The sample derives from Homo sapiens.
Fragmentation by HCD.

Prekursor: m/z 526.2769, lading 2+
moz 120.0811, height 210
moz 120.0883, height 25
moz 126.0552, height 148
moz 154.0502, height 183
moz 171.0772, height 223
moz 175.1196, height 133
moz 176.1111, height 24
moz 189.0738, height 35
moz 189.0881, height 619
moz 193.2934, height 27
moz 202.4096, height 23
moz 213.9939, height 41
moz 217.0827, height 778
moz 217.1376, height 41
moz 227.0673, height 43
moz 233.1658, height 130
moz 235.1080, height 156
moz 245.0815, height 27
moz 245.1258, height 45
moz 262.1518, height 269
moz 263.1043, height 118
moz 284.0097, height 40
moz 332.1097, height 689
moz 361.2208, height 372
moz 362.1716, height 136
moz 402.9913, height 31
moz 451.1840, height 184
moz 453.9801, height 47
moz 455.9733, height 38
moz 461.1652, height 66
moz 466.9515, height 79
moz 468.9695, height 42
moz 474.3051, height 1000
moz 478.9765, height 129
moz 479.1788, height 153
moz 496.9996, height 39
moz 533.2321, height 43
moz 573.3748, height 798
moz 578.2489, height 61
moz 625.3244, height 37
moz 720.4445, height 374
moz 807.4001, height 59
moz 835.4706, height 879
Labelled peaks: 175.1196 is y1 +R; 262.1518 is y2 +S; 361.2208 is y3 +V; 474.3051 is y4 +L; 573.3748 is y5 +V; 720.4445 is y6 +F; 835.4706 is y7 +D; 217.0827 is b2 +SE; 332.1097 is b3 +D; 479.1788 is b4 +F; 578.2489 is b5 +V; 245.1258 is y2-NH3; 461.1652 is b4-H2O; 189.0881 is a2; 451.1840 is a4; 235.1080 is internal-DF-CO; 263.1043 is internal-DF; 362.1716 is internal-DFV; 120.0811 is imm F
Plausible peptides: {"SEDFVLVSR": 0.99}
Intensity explained: 82%
Bonds covered: 7 of 8
Neutral mass: 1050.539 Da
Order not fixed by the main ion series: S1-E2